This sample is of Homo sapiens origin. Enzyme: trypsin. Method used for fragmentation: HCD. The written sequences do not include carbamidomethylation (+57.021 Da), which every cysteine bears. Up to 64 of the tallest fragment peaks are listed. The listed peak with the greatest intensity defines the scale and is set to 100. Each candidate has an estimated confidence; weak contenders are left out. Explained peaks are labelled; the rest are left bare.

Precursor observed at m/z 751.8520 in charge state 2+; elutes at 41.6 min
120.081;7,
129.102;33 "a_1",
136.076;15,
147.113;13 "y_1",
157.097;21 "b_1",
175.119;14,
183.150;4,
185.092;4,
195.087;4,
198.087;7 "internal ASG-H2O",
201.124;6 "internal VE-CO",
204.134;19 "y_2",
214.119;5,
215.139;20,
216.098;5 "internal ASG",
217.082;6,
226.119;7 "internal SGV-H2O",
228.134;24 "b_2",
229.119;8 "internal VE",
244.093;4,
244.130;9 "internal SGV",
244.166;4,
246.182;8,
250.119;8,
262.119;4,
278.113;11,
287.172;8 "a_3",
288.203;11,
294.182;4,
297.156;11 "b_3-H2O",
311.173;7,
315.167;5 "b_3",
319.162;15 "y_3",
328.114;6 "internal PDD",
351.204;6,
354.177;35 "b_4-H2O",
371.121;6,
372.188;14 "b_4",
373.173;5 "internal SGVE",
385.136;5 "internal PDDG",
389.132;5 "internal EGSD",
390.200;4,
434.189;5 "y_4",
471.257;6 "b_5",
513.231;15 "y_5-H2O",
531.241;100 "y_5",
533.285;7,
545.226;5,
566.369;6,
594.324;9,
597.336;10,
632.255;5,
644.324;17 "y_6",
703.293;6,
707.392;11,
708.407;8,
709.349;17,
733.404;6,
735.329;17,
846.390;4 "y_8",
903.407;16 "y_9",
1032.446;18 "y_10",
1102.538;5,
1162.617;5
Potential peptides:
1) (carb)-LASGVEGSDIPDDGK	99%
Chemical formula: C61H99N17O27 | Calculated monoisotopic mass: 1501.6896 Da | Bond coverage: 13 of 14 | Source protein: Serine/threonine-protein kinase OSR1 (OXSR1, O95747) | Position in protein: 503-517 | Order not shown by the fragments: S8-D9